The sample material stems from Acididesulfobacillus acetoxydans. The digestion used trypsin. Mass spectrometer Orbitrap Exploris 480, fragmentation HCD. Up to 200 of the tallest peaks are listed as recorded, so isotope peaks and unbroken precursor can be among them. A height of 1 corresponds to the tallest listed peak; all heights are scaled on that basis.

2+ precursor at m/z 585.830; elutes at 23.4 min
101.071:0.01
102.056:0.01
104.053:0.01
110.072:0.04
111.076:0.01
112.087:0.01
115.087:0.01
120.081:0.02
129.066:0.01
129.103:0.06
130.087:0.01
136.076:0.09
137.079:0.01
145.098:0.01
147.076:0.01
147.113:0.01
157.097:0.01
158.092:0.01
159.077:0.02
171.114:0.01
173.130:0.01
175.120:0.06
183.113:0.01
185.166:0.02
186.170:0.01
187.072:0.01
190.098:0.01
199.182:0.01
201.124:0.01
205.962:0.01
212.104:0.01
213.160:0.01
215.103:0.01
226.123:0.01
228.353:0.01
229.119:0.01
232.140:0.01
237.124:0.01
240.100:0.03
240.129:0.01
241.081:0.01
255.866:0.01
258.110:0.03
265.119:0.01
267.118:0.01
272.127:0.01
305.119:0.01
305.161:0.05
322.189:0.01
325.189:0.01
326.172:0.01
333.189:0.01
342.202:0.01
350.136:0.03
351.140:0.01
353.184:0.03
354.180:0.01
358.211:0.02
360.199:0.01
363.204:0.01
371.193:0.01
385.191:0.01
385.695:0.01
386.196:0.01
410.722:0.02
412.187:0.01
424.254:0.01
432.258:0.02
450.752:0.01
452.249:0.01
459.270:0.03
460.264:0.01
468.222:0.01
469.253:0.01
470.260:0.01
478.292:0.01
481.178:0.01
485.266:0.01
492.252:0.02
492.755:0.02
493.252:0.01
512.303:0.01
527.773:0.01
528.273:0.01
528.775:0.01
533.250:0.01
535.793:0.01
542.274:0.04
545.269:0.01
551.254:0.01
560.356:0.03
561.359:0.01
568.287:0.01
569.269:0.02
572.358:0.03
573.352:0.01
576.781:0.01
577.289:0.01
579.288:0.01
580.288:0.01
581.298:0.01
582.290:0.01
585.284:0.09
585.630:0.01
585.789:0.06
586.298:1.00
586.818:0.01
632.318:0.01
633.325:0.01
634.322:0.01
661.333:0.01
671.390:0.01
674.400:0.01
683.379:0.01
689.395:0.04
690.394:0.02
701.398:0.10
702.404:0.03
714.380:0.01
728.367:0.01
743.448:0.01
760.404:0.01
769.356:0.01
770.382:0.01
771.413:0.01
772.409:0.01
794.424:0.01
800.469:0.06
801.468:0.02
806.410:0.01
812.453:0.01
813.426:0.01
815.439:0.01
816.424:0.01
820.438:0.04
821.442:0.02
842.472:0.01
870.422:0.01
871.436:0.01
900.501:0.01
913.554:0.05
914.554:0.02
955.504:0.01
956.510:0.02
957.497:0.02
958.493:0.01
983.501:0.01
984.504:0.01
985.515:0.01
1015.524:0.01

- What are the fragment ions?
  175.12 = y(1)+ +R | 232.14 = y(2)+ +G | 360.20 = y(3)+ +Q | 459.27 = y(4)+ +V | 572.36 = y(5)+ +I | 701.40 = y(6)+ +E | 800.47 = y(7)+ +V | 913.55 = y(8)+ +L | 258.11 = b(2)+ +EQ | 371.19 = b(3)+ +L | 470.26 = b(4)+ +V | 158.09 = y(1)-NH3+ | 683.38 = y(6)-H2O+ | 342.20 = y(6)-H2O++ | 512.30 = y(9)-H2O++ | 240.10 = b(2)-H2O+ | 241.08 = b(2)-NH3+ | 353.18 = b(3)-H2O+ | 452.25 = b(4)-H2O+ | 582.29 = b(5)-NH3+ | 794.42 = b(7)-NH3+ | 102.06 = a(1)+ | 101.07 = imm Q | 112.09 = imm R-NH3 | 702.40 = y(6)+ M+1 | 801.47 = y(7)+ M+1 | 914.55 = y(8)+ M+1

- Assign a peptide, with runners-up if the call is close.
  * EQLVEIVQGR 0.99

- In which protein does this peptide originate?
  Stage 0 sporulation protein A homolog (DEACI_1295, A0A8S0WF36), residues 175 to 184.